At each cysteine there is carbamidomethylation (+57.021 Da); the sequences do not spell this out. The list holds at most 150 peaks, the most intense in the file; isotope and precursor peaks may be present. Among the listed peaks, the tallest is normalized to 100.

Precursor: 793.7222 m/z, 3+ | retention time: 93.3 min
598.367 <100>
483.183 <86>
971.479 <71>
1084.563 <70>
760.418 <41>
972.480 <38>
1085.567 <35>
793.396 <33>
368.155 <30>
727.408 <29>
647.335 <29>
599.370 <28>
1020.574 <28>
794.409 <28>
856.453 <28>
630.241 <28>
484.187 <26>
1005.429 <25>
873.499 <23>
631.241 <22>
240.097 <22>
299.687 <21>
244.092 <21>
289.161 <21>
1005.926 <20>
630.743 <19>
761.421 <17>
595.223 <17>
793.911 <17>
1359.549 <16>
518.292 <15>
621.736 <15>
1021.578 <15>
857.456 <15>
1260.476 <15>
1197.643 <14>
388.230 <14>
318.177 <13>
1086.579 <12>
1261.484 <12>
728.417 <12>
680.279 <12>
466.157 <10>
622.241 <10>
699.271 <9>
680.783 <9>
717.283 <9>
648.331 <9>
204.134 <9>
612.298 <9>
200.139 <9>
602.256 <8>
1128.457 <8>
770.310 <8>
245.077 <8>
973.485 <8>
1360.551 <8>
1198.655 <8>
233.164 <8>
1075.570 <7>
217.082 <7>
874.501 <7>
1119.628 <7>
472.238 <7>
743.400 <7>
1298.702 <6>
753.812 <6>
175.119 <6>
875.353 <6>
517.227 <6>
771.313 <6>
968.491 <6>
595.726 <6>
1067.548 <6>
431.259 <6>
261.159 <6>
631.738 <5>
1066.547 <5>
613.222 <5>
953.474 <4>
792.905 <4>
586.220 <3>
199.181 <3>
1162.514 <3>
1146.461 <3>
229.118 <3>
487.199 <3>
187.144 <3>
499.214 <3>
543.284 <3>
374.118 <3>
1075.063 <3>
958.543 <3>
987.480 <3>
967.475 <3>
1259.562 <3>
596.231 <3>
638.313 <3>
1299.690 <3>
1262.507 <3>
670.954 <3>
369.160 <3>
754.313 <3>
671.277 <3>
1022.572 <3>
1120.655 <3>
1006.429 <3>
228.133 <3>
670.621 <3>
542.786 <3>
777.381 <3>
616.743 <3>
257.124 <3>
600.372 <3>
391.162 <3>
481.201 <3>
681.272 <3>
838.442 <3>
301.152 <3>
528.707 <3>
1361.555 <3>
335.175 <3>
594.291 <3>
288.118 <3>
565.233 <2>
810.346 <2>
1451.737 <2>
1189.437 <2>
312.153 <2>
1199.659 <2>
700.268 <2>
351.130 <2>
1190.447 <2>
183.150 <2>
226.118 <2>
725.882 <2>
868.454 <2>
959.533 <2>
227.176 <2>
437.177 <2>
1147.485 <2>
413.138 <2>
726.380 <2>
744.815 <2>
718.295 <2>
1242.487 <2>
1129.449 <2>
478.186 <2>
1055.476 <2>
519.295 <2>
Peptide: QQQDFSASSTTILDEEPIVNR via the M+1 peak
Match probability: 90%
Modifications: none
Explained intensity: 49%
Cleavages seen: 11 of 20
Species: Homo sapiens
Neutral mass: 2378.145 Da (M+1 peak)
Order not shown by the fragments: Q3-T10, P17-I18
Matched peaks: 175.119 y1, 289.161 y2, 388.230 y3, 598.367 y5, 299.687 y5++, 727.408 y6, 856.453 y7, 971.479 y8, 1084.563 y9, 542.786 y9++, 1197.643 y10, 1298.702 y11, 257.124 b2, 838.442 y7-H2O, 953.474 y8-H2O, 1066.547 y9-H2O, 240.097 b2-NH3, 368.155 b3-NH3, 483.183 b4-NH3, 717.283 b6-NH3, 875.353 b8-NH3, 199.181 int IL-CO, 217.082 int DE-CO, 227.176 int IL, 229.118 int LD, 244.092 int QD, 245.077 int DE, 374.118 int DEE, 391.162 int QDF, 369.160 b3-NH3 iso1, 484.187 b4-NH3 iso1, 543.284 y9++ iso1, 599.370 y5 iso1, 600.372 y5 iso2, 728.417 y6 iso1, 857.456 y7 iso1, 972.480 y8 iso1, 973.485 y8 iso2, 1067.548 y9-H2O iso1, 1085.567 y9 iso1, 1086.579 y9 iso2, 1198.655 y10 iso1, 1199.659 y10 iso2

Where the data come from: The sample analysed here came from Homo sapiens. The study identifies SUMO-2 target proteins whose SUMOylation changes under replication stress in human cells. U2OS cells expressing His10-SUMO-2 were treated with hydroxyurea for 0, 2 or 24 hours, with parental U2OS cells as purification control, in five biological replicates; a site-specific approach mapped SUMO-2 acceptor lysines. The sample: strain: U2OS; treatment: hydroxyurea; time: 2 h; extract: His10-SUMO-2 conjugate purification (denaturing). Enzyme used for proteolysis: trypsin. The peptide ions were fragmented by HCD.